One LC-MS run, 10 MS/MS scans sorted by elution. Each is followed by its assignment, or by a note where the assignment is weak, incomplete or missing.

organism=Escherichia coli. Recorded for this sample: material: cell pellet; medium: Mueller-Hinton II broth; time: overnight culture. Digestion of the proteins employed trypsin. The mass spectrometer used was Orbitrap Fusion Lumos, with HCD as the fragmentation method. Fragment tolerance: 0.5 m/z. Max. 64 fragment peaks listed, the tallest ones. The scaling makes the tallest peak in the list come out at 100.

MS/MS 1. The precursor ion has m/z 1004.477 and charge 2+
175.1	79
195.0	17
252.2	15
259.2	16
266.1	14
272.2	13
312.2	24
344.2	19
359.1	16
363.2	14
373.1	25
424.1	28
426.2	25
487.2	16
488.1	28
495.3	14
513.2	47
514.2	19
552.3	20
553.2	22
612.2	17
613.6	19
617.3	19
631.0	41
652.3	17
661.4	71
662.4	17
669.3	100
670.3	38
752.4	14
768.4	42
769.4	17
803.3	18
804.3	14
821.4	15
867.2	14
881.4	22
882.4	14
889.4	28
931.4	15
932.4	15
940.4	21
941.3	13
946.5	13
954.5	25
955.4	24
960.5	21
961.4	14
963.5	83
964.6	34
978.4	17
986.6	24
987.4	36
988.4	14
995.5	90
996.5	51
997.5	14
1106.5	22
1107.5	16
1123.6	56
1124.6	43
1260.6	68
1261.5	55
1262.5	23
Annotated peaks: 175.1 [y1 +R], 312.2 [y2 +H], 426.2 [y3 +N], 513.2 [y4 +S], 612.2 [y5 +V], 669.3 [y6 +G], 768.4 [y7 +V], 881.4 [y8 +L], 995.5 [y9 +N], 1123.6 [y10 +Q], 1260.6 [y11 +H], 631.0 [y11^2], 1106.5 [y10-17], 373.1 [b3-17], 487.2 [b4-18], 488.1 [b4-17], 867.2 [b7-17], 514.2 [y4 M+1], 670.3 [y6 M+1], 769.4 [y7 M+1], 882.4 [y8 M+1], 996.5 [y9 M+1], 1107.5 [y10-17 M+1], 1124.6 [y10 M+1], 1261.5 [y11 M+1]
Sequences that fit:
  QM[Oxidation]NDEIHQNLVGVSNHR selected as M+1 (confidence 0.80)
  QM[Oxidation]NDEIHQN[Deamidated]LVGVSNHR (confidence 0.10)
  QM[Oxidation]NDEIHQ[Deamidated]NLVGVSNHR (confidence 0.05)
The extra dalton could be deamidation or an isotope peak.
Protein match: Pyruvate formate-lyase 1-activating enzyme (pflA, P0A9N6)

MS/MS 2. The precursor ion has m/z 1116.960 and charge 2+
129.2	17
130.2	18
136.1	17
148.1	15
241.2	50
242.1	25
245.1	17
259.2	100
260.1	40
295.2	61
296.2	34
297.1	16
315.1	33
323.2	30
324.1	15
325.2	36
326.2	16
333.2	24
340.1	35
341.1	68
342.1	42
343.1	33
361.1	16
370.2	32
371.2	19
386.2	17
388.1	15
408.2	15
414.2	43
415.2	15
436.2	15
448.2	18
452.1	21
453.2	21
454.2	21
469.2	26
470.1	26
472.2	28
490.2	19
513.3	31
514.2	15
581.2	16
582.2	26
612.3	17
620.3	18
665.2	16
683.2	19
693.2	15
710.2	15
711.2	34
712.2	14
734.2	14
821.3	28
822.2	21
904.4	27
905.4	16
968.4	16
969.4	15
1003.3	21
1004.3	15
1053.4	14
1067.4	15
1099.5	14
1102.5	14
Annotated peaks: 333.2 [y3 +GEK], 448.2 [y4 +D], 620.3 [y6 +GD], 734.2 [y7 +N], 821.3 [y8 +S], 968.4 [y9 +M[Oxidation]], 1067.4 [y10 +V], 361.1 [b4], 490.2 [b5 +E], 129.2 [y1-18], 130.2 [y1-17], 472.2 [b5-18], 136.1 [imm Y]
Sequences that fit:
  SGTDEYPGC[Carbamidomethyl]VVVM[Oxidation]SNGDDGEK selected as M+1 (confidence 0.90)
Formula: C89H138N24O39S2; Theoretical neutral mass: 2230.8994 Da; Intensity explained: 16%; Bonds covered: 9 of 20; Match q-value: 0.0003; Order taken from the database: S1-D4, Y6-V11, G16-D17, G19-K21

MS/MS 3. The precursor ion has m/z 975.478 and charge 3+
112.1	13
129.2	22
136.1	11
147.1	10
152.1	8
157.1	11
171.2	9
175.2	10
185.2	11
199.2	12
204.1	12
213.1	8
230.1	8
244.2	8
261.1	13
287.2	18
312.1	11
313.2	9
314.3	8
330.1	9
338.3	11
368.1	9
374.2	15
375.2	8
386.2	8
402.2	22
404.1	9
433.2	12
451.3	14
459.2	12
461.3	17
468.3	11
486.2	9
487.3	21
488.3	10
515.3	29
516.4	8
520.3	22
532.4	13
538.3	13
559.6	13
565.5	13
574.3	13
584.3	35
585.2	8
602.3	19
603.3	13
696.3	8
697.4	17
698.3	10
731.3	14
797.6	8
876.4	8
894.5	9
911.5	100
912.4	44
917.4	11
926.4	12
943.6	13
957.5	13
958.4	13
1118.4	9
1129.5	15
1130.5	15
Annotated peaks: 147.1 [y1 +K], 204.1 [y2 +G], 433.2 [y4 +ND], 532.4 [y5 +V], 731.3 [y7 +KA], 917.4 [y9 +GE], 1129.5 [y11 +PD], 565.5 [y11^2], 185.2 [b2 +AL], 129.2 [y1-18], 515.3 [y5-17], 157.1 [a2 or b3^2], 468.3 [b5-17 or y14^3], 516.4 [y5-17 M+1]
Sequences that fit:
  ALQTAGKSDVM[Oxidation]VVGFDGTPDGEKAVNDGK selected as M+2 (confidence 0.90)
Formula: C123H200N34O46S; Theoretical neutral mass: 2921.4077 Da; Intensity explained: 21%; Bonds covered: 8 of 28; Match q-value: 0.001; Protein match: Ribose import binding protein RbsB (rbsB, P02925); Order taken from the database: A1-L2, Q3-T18, P19-D20, G21-E22, K23-A24, N26-D27

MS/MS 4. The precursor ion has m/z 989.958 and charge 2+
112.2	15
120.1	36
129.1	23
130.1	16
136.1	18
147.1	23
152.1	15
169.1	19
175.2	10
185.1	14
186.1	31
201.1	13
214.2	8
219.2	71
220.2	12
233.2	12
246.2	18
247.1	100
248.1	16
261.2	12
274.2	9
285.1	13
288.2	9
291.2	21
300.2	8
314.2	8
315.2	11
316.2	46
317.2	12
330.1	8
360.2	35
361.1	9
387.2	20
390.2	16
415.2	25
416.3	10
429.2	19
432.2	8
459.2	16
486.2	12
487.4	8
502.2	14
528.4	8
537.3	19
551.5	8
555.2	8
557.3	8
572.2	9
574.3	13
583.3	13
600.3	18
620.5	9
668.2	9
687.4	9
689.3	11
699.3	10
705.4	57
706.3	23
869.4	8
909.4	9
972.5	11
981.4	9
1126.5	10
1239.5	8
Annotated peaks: 147.1 [y1 +K], 246.2 [y2 +V], 459.2 [y4 +VN], 574.3 [y5 +D], 689.3 [y6 +D], 247.1 [b2 +VF], 129.1 [y1-18], 557.3 [y5-17], 219.2 [a2], 360.2 [y3 or b3], 120.1 [imm F]
Sequences that fit:
  VFIAEDLGC[Carbamidomethyl]HM[Oxidation]DDVNVK selected as M+1 (confidence 0.99)
Formula: C84H132N22O29S2; Theoretical neutral mass: 1976.8972 Da; Intensity explained: 32%; Bonds covered: 6 of 16; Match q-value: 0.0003; Protein match: 2-C-methyl-D-erythritol 2,4-cyclodiphosphate synthase (ispF, P62618); Order taken from the database: V1-F2, I3-M11, V14-N15

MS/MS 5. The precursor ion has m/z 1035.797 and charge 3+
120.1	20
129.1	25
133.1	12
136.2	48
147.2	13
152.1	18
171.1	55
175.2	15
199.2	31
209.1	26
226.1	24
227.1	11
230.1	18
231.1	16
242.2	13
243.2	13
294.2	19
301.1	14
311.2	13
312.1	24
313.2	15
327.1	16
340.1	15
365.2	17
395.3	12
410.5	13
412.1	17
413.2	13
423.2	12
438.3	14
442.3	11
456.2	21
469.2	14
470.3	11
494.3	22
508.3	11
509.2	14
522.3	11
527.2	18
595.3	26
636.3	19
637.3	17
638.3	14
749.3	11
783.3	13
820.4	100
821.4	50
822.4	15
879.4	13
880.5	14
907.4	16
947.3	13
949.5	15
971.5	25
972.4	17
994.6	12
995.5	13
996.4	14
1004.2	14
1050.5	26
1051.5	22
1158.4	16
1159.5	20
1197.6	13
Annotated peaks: 147.2 [y1 +K], 294.2 [y2 +F], 365.2 [y3 +A], 494.3 [y4 +E], 595.3 [y5 +T], 820.4 [y7 +PQ], 949.5 [y8 +E], 1050.5 [y9 +T], 1197.6 [y10 +F], 199.2 [b2 +VV], 509.2 [b4 +YM[Oxidation]], 947.3 [b8], 1159.5 [b10 +IV], 129.1 [y1-18], 171.1 [a2], 120.1 [imm F], 136.2 [imm Y], 821.4 [y7 M+1], 1051.5 [y9 M+1]
Sequences that fit:
  VVYM[Oxidation]EN[Deamidated]GHIVEQGDASC[Carbamidomethyl]FTEPQTEAFK selected as M+2 (confidence 0.85)
Formula: C134H199N33O48S2; Theoretical neutral mass: 3102.3587 Da; Intensity explained: 45%; Bonds covered: 13 of 26; Protein match: Arginine transport ATP-binding protein ArtP (artP, P0AAF8); Order taken from the database: Y3-M4, E5-H8, I9-V10, E11-C17, P21-Q22

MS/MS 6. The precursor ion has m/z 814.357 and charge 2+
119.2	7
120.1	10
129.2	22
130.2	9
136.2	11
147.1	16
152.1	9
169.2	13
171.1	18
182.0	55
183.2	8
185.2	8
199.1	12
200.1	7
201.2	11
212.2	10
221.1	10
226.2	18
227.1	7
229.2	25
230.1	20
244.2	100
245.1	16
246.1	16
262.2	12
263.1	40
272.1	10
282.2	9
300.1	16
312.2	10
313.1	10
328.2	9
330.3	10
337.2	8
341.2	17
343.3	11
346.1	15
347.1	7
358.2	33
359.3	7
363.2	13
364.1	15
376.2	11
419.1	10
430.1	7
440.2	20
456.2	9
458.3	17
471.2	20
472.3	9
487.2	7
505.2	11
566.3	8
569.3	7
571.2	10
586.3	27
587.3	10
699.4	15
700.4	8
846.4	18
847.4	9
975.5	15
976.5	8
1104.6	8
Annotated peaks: 147.1 [y1 +K], 244.2 [y2 +P], 358.2 [y3 +N], 471.2 [y4 +L], 586.3 [y5 +D], 699.4 [y6 +I], 846.4 [y7 +F], 975.5 [y8 +E], 1104.6 [y9 +Q[Deamidated]], 263.1 [b2 +DM[Oxidation]], 364.1 [b3 +T], 226.2 [y2-18], 569.3 [y5-17], 346.1 [b3-18], 341.2 [y3-17 or y6-18^2], 120.1 [imm F], 359.3 [y3 M+1], 587.3 [y5 M+1], 700.4 [y6 M+1], 847.4 [y7 M+1], 976.5 [y8 M+1]
Sequences that fit:
  DM[Oxidation]TC[Carbamidomethyl]Q[Deamidated]EFIDLNPK (confidence 0.60)
  DM[Oxidation]TC[Carbamidomethyl]QEFIDLNPK selected as M+1 (confidence 0.30)
The extra dalton could be deamidation or an isotope peak.
Protein match: Acid stress chaperone HdeB (hdeB, P0AET2)

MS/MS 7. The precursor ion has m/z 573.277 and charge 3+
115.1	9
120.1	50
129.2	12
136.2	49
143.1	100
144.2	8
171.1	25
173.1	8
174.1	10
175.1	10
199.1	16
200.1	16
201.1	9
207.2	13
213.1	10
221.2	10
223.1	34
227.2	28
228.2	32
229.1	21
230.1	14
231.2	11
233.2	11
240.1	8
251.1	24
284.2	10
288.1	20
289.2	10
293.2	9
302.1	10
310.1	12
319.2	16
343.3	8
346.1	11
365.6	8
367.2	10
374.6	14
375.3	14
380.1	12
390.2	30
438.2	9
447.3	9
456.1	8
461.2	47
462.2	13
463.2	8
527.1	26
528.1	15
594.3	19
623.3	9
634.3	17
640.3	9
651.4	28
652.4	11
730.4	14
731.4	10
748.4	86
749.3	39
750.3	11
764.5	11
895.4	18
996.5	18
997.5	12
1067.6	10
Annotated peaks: 175.1 [y1 +R], 319.2 [y3 +SG], 390.2 [y4 +A], 461.2 [y5 +A], 651.4 [y6 +W[Trp->Kynurenin]], 748.4 [y7 +P], 895.4 [y8 +F], 996.5 [y9 +T], 171.1 [b2 +GI], 302.1 [y3-17], 730.4 [y7-18], 240.1 [b3-18], 143.1 [a2], 623.3 [a6], 634.3 [y6-17 or b6-17], 1067.6 [y10 or b10], 120.1 [imm F], 136.2 [imm Y], 462.2 [y5 M+1], 652.4 [y6 M+1], 749.3 [y7 M+1], 997.5 [y9 M+1]
Sequences that fit:
  GISYETATFPW[Trp->Kynurenin]AASGR (confidence 0.90)
Formula: C77H112N20O25; Theoretical neutral mass: 1716.8107 Da; Intensity explained: 52%; Bonds covered: 9 of 15; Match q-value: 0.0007; Protein match: Dihydrolipoyl dehydrogenase (lpdA, P0A9P2); Order taken from the database: G1-I2, S3-A7, S14-G15

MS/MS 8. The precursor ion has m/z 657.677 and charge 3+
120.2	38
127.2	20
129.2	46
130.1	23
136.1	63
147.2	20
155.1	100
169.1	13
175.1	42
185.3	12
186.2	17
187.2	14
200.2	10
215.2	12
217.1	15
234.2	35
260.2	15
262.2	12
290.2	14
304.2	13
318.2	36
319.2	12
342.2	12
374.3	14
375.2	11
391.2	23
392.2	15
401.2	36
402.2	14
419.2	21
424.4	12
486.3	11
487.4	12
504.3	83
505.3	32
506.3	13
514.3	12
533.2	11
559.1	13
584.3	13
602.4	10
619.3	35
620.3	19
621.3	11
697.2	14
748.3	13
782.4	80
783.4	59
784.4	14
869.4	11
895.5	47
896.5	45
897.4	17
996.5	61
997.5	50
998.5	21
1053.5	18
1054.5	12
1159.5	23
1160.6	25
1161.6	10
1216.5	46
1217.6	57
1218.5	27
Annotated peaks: 147.2 [y1 +K], 260.2 [y2 +L], 424.4 [y6^2], 559.1 [y9^2 +PTA], 602.4 [y10^2 +S], 342.2 [b3 +M[Oxidation]GH], 584.3 [b5 +IE], 697.2 [b6 +L], 1053.5 [b10], 129.2 [y1-18], 419.2 [b8-18^2], 120.2 [imm F], 1054.5 [b10 M+1]
Sequences that fit:
  M[Oxidation]GHIELASPTAHIW[Trp->Kynurenin]FLK (confidence 0.35)

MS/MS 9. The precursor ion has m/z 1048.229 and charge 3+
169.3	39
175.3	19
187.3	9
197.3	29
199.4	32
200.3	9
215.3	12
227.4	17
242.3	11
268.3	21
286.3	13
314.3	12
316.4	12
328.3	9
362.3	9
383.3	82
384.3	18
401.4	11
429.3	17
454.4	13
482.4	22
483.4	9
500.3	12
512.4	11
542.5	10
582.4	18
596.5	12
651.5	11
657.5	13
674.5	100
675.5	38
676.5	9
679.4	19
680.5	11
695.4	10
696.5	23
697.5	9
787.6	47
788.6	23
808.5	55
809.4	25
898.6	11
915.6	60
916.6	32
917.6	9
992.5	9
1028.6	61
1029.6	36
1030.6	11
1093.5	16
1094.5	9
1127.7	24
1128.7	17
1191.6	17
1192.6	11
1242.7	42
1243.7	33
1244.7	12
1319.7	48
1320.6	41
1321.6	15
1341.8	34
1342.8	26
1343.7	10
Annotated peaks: 175.3 [y1 +R], 674.5 [y6], 787.6 [y7 +L], 915.6 [y8 +Q], 1028.6 [y9 +I], 1127.7 [y10 +V], 1242.7 [y11 +D], 1341.8 [y12 +V], 328.3 [b3 +IIT], 542.5 [b5 +DV], 679.4 [b6 +H], 808.5 [b7 +E], 992.5 [b9 +PS], 1191.6 [b11 +QA], 596.5 [b11^2], 1319.7 [b25^2], 898.6 [y8-17], 675.5 [y6 M+1], 680.5 [b6 M+1], 788.6 [y7 M+1], 809.4 [b7 M+1], 916.6 [y8 M+1], 1029.6 [y9 M+1], 1128.7 [y10 M+1], 1192.6 [b11 M+1], 1243.7 [y11 M+1], 1342.8 [y12 M+1]
Sequences that fit:
  IITDVHEPSQAQ[Deamidated]PVADVVDVIQLPAFLAR (confidence 0.40)
  IITDVHEPSQAQPVADVVDVIQLPAFLAR selected as M+1 (confidence 0.35)
  IITDVHEPSQ[Deamidated]AQPVADVVDVIQLPAFLAR (confidence 0.10)
  IITDVHEPSQAQPVADVVDVIQ[Deamidated]LPAFLAR (confidence 0.05)
Protein match: 2-dehydro-3-deoxyphosphooctonate aldolase (kdsA, Q8XDE7)

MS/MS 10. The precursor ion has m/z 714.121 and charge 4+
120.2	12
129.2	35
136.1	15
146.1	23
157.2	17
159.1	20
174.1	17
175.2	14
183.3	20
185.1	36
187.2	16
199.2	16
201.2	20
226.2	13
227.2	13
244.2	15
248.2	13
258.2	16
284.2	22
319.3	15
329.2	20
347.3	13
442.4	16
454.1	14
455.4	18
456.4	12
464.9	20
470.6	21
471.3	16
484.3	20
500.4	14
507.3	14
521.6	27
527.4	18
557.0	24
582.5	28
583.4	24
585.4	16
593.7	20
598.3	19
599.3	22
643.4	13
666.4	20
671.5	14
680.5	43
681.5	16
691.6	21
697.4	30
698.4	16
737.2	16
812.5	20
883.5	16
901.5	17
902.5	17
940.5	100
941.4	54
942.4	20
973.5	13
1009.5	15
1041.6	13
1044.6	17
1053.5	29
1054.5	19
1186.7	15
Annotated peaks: 347.3 [y3 +ATR], 174.1 [y3^2], 484.3 [y4 +H], 598.3 [y5 +N], 697.4 [y6 +V], 812.5 [y7 +D], 883.5 [y8 +A], 442.4 [y8^2], 940.5 [y9 +G], 1053.5 [y10 +I], 527.4 [y10^2], 691.6 [y13^2 +AEQ], 244.2 [b2 +DK], 464.9 [b8^2], 1041.6 [b9 +L], 557.0 [b10^2 +A], 585.4 [b11^2 +G], 680.5 [b12^2 +W[Trp->Kynurenin]], 737.2 [b13^2 +I], 157.2 [y1-18], 258.2 [y2-18], 329.2 [y3-18], 226.2 [b2-18], 698.4 [y6 M+1], 941.4 [y9 M+1], 1054.5 [y10 M+1]
Sequences that fit:
  DKTDRIQALAGW[Trp->Kynurenin]IAEQIGADVNHATR (confidence 0.90)
Formula: C121H197N39O41; Theoretical neutral mass: 2852.4529 Da; Intensity explained: 47%; Bonds covered: 15 of 25; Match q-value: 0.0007; Protein match: Glycine--tRNA ligase beta subunit (glyS, P67031); Order taken from the database: D1-K2, T3-A8, A14-Q16, A24-R26